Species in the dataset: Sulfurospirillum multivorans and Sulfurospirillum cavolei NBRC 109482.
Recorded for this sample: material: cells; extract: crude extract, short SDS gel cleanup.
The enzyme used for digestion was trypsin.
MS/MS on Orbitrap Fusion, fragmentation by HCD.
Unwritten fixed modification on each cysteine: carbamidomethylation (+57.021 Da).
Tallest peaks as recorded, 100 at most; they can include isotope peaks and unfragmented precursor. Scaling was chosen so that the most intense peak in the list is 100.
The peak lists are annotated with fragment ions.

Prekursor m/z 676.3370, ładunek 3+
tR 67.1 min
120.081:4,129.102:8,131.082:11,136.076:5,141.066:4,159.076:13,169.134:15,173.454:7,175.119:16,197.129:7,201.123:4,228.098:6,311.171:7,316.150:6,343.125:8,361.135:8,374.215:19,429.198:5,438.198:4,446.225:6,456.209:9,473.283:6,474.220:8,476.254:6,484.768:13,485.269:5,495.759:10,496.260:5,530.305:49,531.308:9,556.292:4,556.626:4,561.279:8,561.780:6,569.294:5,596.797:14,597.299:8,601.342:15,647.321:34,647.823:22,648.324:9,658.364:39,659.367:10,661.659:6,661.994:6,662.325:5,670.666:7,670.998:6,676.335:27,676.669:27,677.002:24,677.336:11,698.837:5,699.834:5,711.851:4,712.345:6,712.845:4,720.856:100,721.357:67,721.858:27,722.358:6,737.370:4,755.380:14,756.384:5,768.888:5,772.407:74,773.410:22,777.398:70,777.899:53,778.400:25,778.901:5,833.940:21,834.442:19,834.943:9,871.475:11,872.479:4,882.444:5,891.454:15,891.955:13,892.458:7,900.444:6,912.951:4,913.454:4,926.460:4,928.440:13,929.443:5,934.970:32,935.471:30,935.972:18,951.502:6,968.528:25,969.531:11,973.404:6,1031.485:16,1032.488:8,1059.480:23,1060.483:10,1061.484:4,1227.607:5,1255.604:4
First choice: unknown